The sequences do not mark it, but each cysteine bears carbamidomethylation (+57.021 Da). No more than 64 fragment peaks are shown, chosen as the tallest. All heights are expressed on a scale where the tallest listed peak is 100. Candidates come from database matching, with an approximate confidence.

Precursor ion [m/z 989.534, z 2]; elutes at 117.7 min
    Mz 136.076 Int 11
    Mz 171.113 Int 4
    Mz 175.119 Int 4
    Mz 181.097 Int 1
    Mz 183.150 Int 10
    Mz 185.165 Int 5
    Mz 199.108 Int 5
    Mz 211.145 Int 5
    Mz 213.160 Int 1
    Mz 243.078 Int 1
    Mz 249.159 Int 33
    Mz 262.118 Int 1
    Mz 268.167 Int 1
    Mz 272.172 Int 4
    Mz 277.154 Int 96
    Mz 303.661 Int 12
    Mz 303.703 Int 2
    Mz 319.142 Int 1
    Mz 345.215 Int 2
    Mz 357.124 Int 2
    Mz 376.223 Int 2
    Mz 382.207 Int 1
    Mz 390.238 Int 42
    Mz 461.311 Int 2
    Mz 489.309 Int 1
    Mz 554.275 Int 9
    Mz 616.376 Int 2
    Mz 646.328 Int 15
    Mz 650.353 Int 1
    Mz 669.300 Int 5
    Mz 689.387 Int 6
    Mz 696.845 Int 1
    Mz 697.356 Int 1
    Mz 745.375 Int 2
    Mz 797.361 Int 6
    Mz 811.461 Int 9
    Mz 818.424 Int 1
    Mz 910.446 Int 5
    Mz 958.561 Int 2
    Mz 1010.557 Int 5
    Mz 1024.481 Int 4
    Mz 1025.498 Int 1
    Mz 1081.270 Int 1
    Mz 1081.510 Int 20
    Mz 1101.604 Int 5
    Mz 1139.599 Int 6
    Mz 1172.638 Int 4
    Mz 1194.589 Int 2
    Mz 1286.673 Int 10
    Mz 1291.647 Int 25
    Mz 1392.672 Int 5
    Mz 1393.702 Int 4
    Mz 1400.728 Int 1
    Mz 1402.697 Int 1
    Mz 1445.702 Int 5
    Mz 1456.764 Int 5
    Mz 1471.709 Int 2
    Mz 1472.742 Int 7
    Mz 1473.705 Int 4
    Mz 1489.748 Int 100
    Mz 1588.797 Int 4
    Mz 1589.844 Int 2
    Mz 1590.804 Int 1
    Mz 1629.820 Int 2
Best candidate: LYLVPTPIGNLQDMTFR
Assignment confidence: high, 90%
Modified residues: none
Calculated mass: 1977.0394 Da
Share of listed intensity explained: 78%
Bond coverage: 13 of 16
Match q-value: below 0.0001
Source protein: Ribosomal RNA small subunit methyltransferase I (rsmI, A0AAX1K2L7)
Position in protein: 16-32
Species: Streptococcus mutans
Order not shown by the fragments: L1-Y2, M14-F16
Identified fragments:
    Mz 136.076 Int 11 immonium Y
    Mz 171.113 Int 4 internal IG
    Mz 175.119 Int 4 y1
    Mz 181.097 Int 1 internal PT-H2O
    Mz 183.150 Int 10 internal PI-CO
    Mz 185.165 Int 5 internal LV-CO
    Mz 199.108 Int 5 internal PT
    Mz 211.145 Int 5 internal PI
    Mz 213.160 Int 1 internal LV
    Mz 243.078 Int 1 none
    Mz 249.159 Int 33 a2
    Mz 262.118 Int 1 none
    Mz 268.167 Int 1 internal PIG
    Mz 272.172 Int 4 none
    Mz 277.154 Int 96 b2
    Mz 303.661 Int 12 none
    Mz 303.703 Int 2 none
    Mz 319.142 Int 1 none
    Mz 345.215 Int 2 none
    Mz 357.124 Int 2 none
    Mz 376.223 Int 2 internal YLV
    Mz 382.207 Int 1 internal PIGN
    Mz 390.238 Int 42 b3
    Mz 461.311 Int 2 a4
    Mz 489.309 Int 1 b4
    Mz 554.275 Int 9 y4
    Mz 616.376 Int 2 none
    Mz 646.328 Int 15 y11^2
    Mz 650.353 Int 1 none
    Mz 669.300 Int 5 y5
    Mz 689.387 Int 6 none
    Mz 696.845 Int 1 y12^2
    Mz 697.356 Int 1 none
    Mz 745.375 Int 2 y13^2
    Mz 797.361 Int 6 y6
    Mz 811.461 Int 9 none
    Mz 818.424 Int 1 none
    Mz 910.446 Int 5 y7
    Mz 958.561 Int 2 none
    Mz 1010.557 Int 5 none
    Mz 1024.481 Int 4 y8
    Mz 1025.498 Int 1 none
    Mz 1081.270 Int 1 none
    Mz 1081.510 Int 20 y9
    Mz 1101.604 Int 5 none
    Mz 1139.599 Int 6 none
    Mz 1172.638 Int 4 none
    Mz 1194.589 Int 2 y10
    Mz 1286.673 Int 10 none
    Mz 1291.647 Int 25 y11
    Mz 1392.672 Int 5 none
    Mz 1393.702 Int 4 none
    Mz 1400.728 Int 1 none
    Mz 1402.697 Int 1 none
    Mz 1445.702 Int 5 none
    Mz 1456.764 Int 5 none
    Mz 1471.709 Int 2 none
    Mz 1472.742 Int 7 none
    Mz 1473.705 Int 4 none
    Mz 1489.748 Int 100 y13
    Mz 1588.797 Int 4 y14
    Mz 1589.844 Int 2 none
    Mz 1590.804 Int 1 none
    Mz 1629.820 Int 2 none

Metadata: Biological source: Streptococcus mutans serotype C. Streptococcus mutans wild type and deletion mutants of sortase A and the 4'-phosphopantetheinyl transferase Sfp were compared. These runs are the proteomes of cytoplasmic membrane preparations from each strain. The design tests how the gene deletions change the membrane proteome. Experimental condition: material: cytoplasmic membrane; medium: Terleckyj defined medium; genotype: wild type. Proteins were subjected to digestion with trypsin. MS used: Q Exactive HF.